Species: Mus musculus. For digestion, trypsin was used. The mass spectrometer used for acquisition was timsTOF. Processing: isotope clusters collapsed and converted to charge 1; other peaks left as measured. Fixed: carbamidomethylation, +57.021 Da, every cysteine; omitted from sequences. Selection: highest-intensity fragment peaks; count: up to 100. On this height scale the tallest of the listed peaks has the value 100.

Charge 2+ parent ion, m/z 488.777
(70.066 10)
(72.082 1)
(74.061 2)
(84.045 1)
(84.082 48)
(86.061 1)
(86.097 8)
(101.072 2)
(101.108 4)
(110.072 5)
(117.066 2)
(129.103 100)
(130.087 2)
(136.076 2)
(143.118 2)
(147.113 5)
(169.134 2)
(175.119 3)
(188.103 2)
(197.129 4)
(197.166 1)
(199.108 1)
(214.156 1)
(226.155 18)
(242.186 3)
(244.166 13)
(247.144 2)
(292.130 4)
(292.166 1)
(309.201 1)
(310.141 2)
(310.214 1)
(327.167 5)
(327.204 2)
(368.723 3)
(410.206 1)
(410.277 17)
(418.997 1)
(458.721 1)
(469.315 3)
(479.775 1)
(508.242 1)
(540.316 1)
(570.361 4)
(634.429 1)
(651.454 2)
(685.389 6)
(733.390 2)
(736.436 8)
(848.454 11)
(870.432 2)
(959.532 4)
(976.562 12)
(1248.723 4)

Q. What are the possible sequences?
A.
* KYDTPKPK [high, 99%]

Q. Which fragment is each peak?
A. 147.113 (y1), 244.166 (y2), 469.315 (y4), 570.361 (y5), 685.389 (y6), 848.454 (y7), 292.166 (b2), 508.242 (b4), 733.390 (b6), 129.103 (y1-H2O), 130.087 (y1-NH3), 226.155 (y2-H2O), 101.108 (a1), 479.775 (precursor-H2O 2+), 70.066 (imm P), 74.061 (imm T), 84.082 (imm K-NH3), 136.076 (imm Y)